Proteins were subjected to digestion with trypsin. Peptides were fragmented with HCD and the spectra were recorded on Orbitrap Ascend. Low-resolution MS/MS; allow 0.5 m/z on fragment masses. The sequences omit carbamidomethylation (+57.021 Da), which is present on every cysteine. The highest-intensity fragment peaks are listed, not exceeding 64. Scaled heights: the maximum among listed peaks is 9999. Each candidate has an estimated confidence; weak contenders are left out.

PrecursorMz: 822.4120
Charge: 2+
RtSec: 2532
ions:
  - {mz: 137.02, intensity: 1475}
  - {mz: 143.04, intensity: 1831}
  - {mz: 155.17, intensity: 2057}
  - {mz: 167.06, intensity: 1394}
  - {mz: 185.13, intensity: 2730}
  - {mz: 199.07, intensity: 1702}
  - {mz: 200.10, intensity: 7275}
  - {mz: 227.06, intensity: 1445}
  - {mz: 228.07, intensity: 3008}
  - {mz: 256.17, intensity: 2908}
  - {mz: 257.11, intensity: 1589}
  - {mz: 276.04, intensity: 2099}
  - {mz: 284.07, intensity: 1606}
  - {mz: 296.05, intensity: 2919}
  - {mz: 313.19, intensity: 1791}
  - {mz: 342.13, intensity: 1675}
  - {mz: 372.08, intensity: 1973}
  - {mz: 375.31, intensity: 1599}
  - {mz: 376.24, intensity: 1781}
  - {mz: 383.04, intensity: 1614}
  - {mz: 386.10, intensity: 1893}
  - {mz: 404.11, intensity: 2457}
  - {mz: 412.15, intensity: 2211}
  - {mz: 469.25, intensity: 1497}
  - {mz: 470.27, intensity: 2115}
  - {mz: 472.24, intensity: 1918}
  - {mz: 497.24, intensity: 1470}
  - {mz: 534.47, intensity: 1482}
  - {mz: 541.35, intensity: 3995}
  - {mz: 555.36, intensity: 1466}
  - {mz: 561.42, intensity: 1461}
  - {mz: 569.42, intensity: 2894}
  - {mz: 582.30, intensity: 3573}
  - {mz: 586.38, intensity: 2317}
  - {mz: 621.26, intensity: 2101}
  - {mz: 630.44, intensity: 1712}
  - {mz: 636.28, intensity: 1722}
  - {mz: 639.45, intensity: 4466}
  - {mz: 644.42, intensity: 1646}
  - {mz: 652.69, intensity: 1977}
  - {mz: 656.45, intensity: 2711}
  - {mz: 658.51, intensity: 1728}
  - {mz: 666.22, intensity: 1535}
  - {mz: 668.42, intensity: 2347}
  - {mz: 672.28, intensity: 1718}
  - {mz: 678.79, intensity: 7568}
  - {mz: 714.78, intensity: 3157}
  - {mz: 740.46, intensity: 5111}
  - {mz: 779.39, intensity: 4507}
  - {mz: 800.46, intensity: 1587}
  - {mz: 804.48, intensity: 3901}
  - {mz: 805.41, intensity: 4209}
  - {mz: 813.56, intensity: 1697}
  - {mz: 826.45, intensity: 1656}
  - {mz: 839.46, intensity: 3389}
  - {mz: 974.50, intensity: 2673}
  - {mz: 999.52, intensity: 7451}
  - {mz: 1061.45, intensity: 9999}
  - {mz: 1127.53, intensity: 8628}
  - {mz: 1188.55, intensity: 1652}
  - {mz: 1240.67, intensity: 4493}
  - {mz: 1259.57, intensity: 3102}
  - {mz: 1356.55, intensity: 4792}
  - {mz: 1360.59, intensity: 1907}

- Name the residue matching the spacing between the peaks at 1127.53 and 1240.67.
  The residue matching the gap of 113.14 is leucine or isoleucine (L/I), residue mass 113.08.

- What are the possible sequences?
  {"FGAQLQCVTGPQATR[Label:13C(6)15N(4)]": "confident, 99%"}

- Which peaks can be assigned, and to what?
  185.13: y1
582.30: y5
639.45: y6
740.46: y7
839.46: y8
999.52: y9
1127.53: y10
1240.67: y11
276.04: b3
404.11: b4
805.41: b7
167.06: y1-H2O
386.10: b4-H2O
376.24: a4
621.26: y6-H2O or y11^2
813.56: prec-H2O^2

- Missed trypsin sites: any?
  None were missed.

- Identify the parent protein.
  Plexin-B2 (PLXNB2, O15031), residues 942 to 956.

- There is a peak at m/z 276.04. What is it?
  You are looking at b3 at m/z 276.04, which corresponds to the first 3 residues (FGA), charge 1+.